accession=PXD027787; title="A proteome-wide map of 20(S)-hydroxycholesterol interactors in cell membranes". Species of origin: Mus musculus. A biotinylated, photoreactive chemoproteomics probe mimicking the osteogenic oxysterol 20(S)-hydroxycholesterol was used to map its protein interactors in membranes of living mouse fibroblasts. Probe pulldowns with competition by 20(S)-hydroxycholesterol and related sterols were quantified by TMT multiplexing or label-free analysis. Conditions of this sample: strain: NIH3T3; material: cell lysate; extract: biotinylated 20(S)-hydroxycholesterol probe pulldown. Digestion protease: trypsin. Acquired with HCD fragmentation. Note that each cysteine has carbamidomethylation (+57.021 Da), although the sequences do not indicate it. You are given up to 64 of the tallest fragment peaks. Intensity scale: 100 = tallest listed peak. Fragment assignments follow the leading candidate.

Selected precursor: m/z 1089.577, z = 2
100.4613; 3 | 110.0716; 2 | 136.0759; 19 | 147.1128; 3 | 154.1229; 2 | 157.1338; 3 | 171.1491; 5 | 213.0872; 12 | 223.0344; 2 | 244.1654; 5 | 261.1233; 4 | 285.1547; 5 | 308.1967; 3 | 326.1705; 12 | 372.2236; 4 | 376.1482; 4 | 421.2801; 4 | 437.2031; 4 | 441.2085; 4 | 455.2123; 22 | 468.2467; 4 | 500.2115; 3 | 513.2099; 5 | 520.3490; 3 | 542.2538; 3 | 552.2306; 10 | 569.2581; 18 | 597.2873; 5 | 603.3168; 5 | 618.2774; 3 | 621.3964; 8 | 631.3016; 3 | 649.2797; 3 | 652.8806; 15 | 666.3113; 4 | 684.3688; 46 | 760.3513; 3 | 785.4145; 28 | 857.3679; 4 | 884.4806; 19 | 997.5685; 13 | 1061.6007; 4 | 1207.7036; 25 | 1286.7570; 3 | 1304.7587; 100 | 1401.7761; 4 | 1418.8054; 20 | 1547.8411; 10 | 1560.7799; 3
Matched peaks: 147.1128 y1; 244.1654 y2; 372.2236 y3; 684.3688 y6; 785.4145 y7; 884.4806 y8; 997.5685 y9; 1207.7036 y11; 1304.7587 y12; 652.8806 y12^2; 1418.8054 y13; 1547.8411 y14; 760.3513 b7; 1286.7570 y12-H2O; 1401.7761 y13-NH3; 500.2115 b5-H2O; 857.3679 b8-NH3; 213.0872 int PD; 261.1233 int YP; 308.1967 int PPL; 326.1705 int PDL; 376.1482 int YPD; 421.2801 int PPLI; 441.2085 int PSQQ; 455.2123 int PDLE; 520.3490 int PPLIV; 569.2581 int PDLEN; 621.3964 int PPLIVT; 666.3113 int PDLENP; 136.0759 imm(Y)
Match: AAYPDLENPPLIVTPSQQPK, secure, 99%
Modifications: none | Chemical formula: C99H156N24O31 | Intensity explained: 85% | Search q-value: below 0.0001 | Organism: Mus musculus